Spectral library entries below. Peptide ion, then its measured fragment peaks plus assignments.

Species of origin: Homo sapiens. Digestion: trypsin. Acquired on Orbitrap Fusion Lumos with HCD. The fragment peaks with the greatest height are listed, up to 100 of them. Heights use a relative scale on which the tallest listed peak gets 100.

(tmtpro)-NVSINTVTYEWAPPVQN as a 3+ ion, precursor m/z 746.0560
136.076 4 Imm-Y
156.077 1
159.092 5 Imm-W
169.133 2
177.783 1
178.400 4
178.403 15
178.410 100
195.112 1
197.128 2
198.087 3
199.788 2
216.098 3
227.066 2
230.170 1
237.123 3
243.109 6 y2-H2O
244.093 3 y2-NH3
261.119 4 y2
265.118 3
266.150 1 int APP
266.186 2
268.091 1
276.101 1
293.112 2
294.181 6 int PPV
305.214 2 whole tag
311.208 1
325.187 3 int PVQ
350.720 2
394.161 2 int TYE
398.204 2
398.914 1
404.412 1
419.257 2 b1
422.240 7 int PPVQ
440.214 2 y4-NH3
440.249 2
444.267 1
448.085 1
451.321 2
457.240 3 y4
458.265 4
467.270 4
493.803 1
494.434 1
507.799 2
518.326 4 b2
526.557 1
537.267 5 y5-NH3
548.371 1
549.318 2
554.293 26 y5
558.323 3
558.821 3
567.329 3
575.346 2
587.347 3 b3-H2O
605.358 10 b3
625.328 2 y6
666.842 1
690.440 1
696.418 3
700.433 3 b4-H2O
704.877 2
718.442 9 b4
832.486 5 b5
859.538 1
907.557 1
915.522 5 b6-H2O
929.214 2
933.530 4 b6
1015.588 1
1032.599 3 b7
1115.635 2 b8-H2O
1133.648 3 b8
1425.754 4 b10
1431.527 1
1505.209 1
1648.302 1
1821.226 4
1986.364 1
Reliability: very strong

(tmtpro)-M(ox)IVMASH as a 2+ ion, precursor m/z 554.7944
110.072 33 Imm-H
156.077 100 y1
163.098 1
178.405 6
178.412 5
179.093 1
197.103 3
207.088 2
208.072 2
225.098 23 y2-H2O
230.170 3
233.180 1
240.098 2
241.082 2
243.109 42 y2
258.109 2
269.174 2
276.216 1
286.162 1
296.135 3 y3-H2O
305.215 3 whole tag
314.146 12 y3
318.708 8
332.706 10
353.199 1
360.257 2
366.227 1
368.157 1
388.252 8
396.214 1
396.716 1
398.226 1
424.289 1
427.176 2 y4-H2O
445.187 10 y4
447.326 9
451.321 1
452.251 17 b1
452.283 5
467.225 2
473.342 3
494.765 3
501.337 15 b2-CH4SO
501.772 2
504.785 2
509.284 1
511.321 1
513.213 2
513.791 6
521.305 4
522.796 34 parent-CH4SO++
537.341 5 a2
539.316 14
544.255 4 y5
545.790 1 parent-H2O++
546.395 1
547.284 1
565.335 24 b2
572.410 4
600.405 33 b3-CH4SO
636.409 3 a3
657.340 1 y6
664.404 29 b3
695.406 2
703.451 3
705.391 3
723.401 4
731.446 32 b4-CH4SO
767.449 3 a4
774.488 2
795.444 21 b4
802.483 26 b5-CH4SO
823.464 1
833.450 1
838.487 2 a5
851.459 3
861.520 5
866.481 13 b5
871.504 6
882.450 1
883.448 3
884.448 4
887.457 2
888.460 3
889.515 19 b6-CH4SO
890.464 2
925.518 2 a6
935.503 4 b6-H2O
948.445 1
953.513 8 b6
Reliability: very strong